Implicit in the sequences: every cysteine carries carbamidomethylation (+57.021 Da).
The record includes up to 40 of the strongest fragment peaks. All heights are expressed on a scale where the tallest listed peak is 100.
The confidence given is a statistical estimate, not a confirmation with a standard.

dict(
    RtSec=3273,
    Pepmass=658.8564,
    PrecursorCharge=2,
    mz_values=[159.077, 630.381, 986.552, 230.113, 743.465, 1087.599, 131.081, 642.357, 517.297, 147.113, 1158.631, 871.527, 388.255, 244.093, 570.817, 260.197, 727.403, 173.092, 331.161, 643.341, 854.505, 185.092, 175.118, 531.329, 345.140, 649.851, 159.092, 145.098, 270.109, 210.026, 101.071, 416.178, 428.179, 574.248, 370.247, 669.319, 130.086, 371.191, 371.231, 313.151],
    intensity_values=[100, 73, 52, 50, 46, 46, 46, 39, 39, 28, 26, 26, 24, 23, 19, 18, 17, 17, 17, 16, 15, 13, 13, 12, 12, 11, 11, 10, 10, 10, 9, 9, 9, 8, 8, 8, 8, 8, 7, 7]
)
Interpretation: SAATDQILEQLK (confident, 99%)
PTMs: none
Molecular formula: C56H97N15O21
Monoisotopic mass: 1315.6983 Da
Mass error: -0.1 ppm
Observed mass: 1315.698 Da
Order not shown by the fragments: S1-A2
Fragment ions: [(159.077, "b2"), (630.381, "y5"), (986.552, "y8"), (230.113, "b3"), (743.465, "y6"), (1087.599, "y9"), (131.081, "a2"), (517.297, "y4"), (147.113, "y1"), (1158.631, "y10"), (871.527, "y7"), (388.255, "y3"), (244.093, "int DQ"), (570.817, "y10-H2O^2"), (260.197, "y2"), (173.092, "int AT"), (331.161, "b4"), (854.505, "y7-NH3"), (345.140, "int TDQ"), (649.851, "p-H2O^2"), (145.098, "int AT-CO"), (101.071, "imm(Q)"), (416.178, "int ATDQ"), (428.179, "b5-H2O"), (574.248, "b6"), (370.247, "y3-H2O"), (669.319, "b7-H2O"), (130.086, "y1-NH3"), (371.191, "int LEQ"), (371.231, "y3-NH3"), (313.151, "b4-H2O")]

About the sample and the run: Organism: Synechocystis sp. PCC 6803 substr. GT-S. Sample conditions: treatment: BS3 chemical cross-linking. Digestion of the proteins employed trypsin. Instrument used: Q Exactive HF.